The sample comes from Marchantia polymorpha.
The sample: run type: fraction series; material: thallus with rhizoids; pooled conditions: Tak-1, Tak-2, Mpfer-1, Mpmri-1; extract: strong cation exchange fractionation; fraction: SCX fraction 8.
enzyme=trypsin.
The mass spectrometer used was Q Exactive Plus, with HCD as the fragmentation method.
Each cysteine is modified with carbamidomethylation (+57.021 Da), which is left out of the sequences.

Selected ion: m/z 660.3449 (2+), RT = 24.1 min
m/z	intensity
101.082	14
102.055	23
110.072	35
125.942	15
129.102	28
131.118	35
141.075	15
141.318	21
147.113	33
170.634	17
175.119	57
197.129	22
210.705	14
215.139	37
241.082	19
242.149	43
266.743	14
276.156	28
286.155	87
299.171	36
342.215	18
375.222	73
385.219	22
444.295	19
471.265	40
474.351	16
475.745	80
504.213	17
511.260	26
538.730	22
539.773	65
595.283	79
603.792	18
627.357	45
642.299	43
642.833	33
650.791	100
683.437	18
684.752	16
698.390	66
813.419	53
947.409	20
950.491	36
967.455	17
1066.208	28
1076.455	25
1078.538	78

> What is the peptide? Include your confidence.
1) LQGAHDAGVGAPAR (prob. 99%)

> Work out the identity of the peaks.
110.072 immonium H; 175.119 y1; 242.149 b2; 299.171 b3; 471.265 y5; 475.745 y10++; 511.260 y11++; 539.773 y12++; 595.283 y13-NH3++; 627.357 y7; 698.390 y8; 813.419 y9; 950.491 y10; 1078.538 y12

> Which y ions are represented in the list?
y1, y5, y7, y8, y9, y10, y11 and y12.

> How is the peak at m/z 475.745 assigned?
The annotation at m/z 475.745 is y10++, which stands for the last 10 residues (HDAGVGAPAR), charge 2+.